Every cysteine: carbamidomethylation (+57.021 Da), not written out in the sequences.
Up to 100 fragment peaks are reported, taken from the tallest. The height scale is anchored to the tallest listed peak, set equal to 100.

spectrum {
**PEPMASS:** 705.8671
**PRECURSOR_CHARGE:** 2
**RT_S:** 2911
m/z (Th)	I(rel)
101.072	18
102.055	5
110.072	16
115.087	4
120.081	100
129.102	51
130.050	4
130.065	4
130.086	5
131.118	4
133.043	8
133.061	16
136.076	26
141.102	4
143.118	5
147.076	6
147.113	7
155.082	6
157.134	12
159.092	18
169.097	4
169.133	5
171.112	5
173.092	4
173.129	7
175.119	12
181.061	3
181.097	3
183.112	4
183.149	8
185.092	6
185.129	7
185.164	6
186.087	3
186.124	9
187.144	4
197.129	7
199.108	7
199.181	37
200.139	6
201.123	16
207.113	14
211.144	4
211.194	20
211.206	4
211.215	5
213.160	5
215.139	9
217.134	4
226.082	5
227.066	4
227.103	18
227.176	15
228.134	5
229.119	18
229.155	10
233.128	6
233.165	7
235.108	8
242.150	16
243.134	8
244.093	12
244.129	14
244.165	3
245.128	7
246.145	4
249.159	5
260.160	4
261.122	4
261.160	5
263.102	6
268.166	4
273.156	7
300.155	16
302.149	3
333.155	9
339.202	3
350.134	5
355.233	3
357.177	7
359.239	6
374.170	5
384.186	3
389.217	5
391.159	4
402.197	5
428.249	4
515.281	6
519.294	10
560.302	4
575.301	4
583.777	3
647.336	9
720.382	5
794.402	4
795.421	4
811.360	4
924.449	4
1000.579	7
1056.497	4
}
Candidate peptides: {"LLQDFFSGKELN": "85%"}
PTMs: none | Error: +0.4 ppm | Bonds covered: 7 of 11 | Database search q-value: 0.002 | Order not shown by the fragments: D4-F5, G8-E10
Peaks accounted for:
120.081 → F immonium
199.181 → a2
229.119 → y2-NH3
101.072 → Q immonium
133.061 → y1
227.176 → b2
647.336 → y6
273.156 → int(SGK)
357.177 → y3-H2O
102.055 → E immonium
228.134 → y2-H2O
402.197 → int(SGKE)
560.302 → y5
924.449 → y8-NH3
428.249 → int(GKEL)
794.402 → y7
391.159 → int(QDF)
246.145 → y2
1056.497 → y9
583.777 → y10-H2O++
355.233 → b3

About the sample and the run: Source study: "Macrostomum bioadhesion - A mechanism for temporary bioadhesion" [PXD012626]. The sample is from Macrostomum lignano. Conditions of this sample: strain: DV1. Digestion was done with trypsin. Spectra were acquired by HCD fragmentation; the instrument was Q Exactive.